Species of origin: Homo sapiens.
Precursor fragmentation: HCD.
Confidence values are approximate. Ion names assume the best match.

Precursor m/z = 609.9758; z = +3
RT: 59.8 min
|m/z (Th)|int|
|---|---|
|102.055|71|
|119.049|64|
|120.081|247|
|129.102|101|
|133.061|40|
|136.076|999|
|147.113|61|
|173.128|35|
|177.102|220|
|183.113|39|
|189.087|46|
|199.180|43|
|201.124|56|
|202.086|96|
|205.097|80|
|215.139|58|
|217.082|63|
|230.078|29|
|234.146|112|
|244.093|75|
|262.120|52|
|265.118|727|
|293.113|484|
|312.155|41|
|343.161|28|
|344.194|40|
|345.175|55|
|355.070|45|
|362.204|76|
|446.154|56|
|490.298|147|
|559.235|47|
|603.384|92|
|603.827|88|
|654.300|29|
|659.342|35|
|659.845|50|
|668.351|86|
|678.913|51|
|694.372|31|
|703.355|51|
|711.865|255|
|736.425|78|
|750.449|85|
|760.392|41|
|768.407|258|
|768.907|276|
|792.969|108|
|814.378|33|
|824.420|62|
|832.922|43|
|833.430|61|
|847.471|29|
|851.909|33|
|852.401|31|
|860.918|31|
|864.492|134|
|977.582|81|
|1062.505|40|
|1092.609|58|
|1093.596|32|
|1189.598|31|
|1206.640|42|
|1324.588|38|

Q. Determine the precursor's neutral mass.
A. 1826.906 Da [(m/z − 1.00728) × 3].

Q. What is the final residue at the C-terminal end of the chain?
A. Lysine (K).

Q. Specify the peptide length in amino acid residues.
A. Residues: 15.

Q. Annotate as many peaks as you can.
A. 102.055 = immonium E, 120.081 = immonium F, 129.102 = y(1)-H2O+, 136.076 = immonium Y, 147.113 = y(1)+, 173.128 = int(LS-CO), 183.113 = int(LS-H2O), 189.087 = int(SE-CO), 201.124 = int(LS), 217.082 = int(SE), 230.078 = int(ND), 234.146 = y(2)+, 244.093 = int(EN), 262.120 = int(NF), 265.118 = a(2)+, 293.113 = b(2)+, 343.161 = int(NDL), 344.194 = y(3)-H2O+, 345.175 = y(3)-NH3+, 362.204 = y(3)+, 446.154 = int(SEND), 490.298 = y(4)+, 603.384 = y(5)+, 603.827 = y(10)++, 659.342 = y(11)-H2O++, 659.845 = y(11)-NH3++, 668.351 = y(11)++, 703.355 = y(12)-NH3++, 711.865 = y(12)++, 750.449 = y(6)+, 768.407 = y(13)++, 768.907 = y(13)++ 13C, 824.420 = y(14)-NH3++, 832.922 = y(14)++, 833.430 = y(14)++ 13C, 847.471 = y(7)-NH3+, 864.492 = y(7)+, 977.582 = y(8)+, 1092.609 = y(9)+, 1206.640 = y(10)+

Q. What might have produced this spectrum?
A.
1) YELSENDLNFIKQSK, probability 99%

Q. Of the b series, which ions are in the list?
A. b2.

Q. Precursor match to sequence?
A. Theoretical m/z 609.9756; mass error +0.3 ppm.

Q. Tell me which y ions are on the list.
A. y1, y2, y3, y4, y5, y6, y7, y8, y9, y10, y11, y12, y13 and y14.